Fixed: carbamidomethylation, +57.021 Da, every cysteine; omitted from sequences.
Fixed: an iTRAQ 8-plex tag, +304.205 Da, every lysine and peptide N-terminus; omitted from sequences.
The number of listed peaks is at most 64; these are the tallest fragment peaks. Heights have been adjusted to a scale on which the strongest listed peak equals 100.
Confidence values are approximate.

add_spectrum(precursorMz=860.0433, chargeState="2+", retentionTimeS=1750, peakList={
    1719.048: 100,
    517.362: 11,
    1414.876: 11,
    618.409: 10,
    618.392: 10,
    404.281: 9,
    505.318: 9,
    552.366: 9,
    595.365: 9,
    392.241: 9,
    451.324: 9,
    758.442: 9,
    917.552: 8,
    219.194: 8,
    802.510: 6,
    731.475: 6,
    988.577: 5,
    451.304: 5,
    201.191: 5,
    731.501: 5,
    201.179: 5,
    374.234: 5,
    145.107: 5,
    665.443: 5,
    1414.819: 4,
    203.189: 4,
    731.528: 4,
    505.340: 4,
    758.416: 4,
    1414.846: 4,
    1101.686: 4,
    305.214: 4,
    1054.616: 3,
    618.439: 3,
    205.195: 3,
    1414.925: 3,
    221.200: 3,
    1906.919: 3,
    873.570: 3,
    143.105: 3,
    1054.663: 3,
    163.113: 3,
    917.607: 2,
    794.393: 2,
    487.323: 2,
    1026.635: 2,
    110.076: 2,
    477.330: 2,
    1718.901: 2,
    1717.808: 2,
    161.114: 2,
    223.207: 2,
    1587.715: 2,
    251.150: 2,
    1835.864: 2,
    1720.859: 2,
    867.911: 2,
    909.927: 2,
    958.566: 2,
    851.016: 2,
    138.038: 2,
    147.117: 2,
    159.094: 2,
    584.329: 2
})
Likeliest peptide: SIILWHLTK
Probability correct: 0.99
Calculated monoisotopic mass: 1718.0704 Da
Bonds covered: 7 of 8
Protein's organism: Arachis hypogaea
Stretches of unproven order: none
Identified fragments: b3 618.409, y2 552.366, b1 392.241, y1 451.324, y4 802.510, y5 988.577, b4 731.501, y3 665.443, y6 1101.686, tag ion 305.214, b6 1054.616, b2-H2O 487.323, a6 1026.635, a2 477.330, immonium W 159.094

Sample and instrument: The sample was sourced from Arachis hypogaea. Protein cleavage by trypsin. Spectra from TripleTOF 5600.